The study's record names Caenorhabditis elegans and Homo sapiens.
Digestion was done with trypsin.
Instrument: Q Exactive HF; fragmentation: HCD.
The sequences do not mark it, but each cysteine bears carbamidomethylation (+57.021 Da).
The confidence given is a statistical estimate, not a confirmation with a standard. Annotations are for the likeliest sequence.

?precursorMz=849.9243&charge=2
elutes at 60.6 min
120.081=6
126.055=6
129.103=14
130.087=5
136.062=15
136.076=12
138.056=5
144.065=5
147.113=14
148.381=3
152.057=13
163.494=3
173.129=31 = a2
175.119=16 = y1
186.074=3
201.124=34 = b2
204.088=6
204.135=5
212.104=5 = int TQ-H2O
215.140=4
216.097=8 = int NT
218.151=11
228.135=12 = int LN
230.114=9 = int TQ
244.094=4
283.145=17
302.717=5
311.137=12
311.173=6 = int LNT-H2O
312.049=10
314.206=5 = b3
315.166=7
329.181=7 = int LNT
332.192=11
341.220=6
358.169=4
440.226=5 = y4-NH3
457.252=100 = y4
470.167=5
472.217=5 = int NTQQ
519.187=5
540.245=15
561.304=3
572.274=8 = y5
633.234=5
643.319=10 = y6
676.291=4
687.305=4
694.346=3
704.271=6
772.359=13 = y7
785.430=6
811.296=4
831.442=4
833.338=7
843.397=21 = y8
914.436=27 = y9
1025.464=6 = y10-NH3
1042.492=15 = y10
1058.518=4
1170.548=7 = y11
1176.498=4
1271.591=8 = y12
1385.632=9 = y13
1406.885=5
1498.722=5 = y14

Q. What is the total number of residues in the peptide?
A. Length: 16 residues.

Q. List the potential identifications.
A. TVLNTQQAAEADPANR
Estimated confidence: 99%

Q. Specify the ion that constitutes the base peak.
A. m/z 457.252 corresponds to y4, i.e. the last 4 residues (PANR), charge 1+.

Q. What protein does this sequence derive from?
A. Mitoferrin (mfn-1, Q23125, Caenorhabditis elegans), residues 231 to 246.

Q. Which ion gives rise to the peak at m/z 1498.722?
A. That's y14 at m/z 1498.722, in other words the last 14 residues (LNTQQAAEADPANR), charge 1+.

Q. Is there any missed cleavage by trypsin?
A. Count: 0.